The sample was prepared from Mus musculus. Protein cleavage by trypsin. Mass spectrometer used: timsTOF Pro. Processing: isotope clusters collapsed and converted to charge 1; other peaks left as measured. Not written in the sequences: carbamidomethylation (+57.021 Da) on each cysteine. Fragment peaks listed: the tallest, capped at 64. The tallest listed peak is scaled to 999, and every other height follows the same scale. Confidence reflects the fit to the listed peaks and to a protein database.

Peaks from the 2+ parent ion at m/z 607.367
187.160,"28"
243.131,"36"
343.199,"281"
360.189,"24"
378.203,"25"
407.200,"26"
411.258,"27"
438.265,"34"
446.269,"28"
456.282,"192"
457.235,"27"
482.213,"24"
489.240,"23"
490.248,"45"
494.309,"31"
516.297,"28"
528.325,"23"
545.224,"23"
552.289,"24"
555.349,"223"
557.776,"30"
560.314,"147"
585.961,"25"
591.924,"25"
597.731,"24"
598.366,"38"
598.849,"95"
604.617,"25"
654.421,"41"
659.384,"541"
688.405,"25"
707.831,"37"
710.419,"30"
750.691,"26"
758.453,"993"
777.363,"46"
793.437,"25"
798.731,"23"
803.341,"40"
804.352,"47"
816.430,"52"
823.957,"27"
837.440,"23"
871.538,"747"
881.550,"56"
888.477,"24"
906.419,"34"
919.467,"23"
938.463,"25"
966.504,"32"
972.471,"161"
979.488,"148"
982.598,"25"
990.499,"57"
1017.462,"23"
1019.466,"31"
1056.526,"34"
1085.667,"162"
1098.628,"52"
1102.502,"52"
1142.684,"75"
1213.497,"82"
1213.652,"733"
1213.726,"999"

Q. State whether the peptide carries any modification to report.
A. Yes. Present: hydroxyisobutyrylation on K3.

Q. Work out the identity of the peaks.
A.
446.269	y4+
560.314	y5+
659.384	y6+
758.453	y7+
871.538	y8+
1085.667	y9+
1142.684	y10+
343.199	b3+
456.282	b4+
555.349	b5+
654.421	b6+
881.550	b8+
982.598	b9+
438.265	b4-H2O+
598.366	p-H2O++
598.849	p-NH3++
1213.726	p+

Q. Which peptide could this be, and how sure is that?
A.
1. AGK[hydroxyisobutyryl]IVVNLTGR	0.90

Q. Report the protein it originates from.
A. Small ribosomal subunit protein uS8 (Rps15a, P62245), residues 58 to 68.

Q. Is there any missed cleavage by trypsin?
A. Count: 0.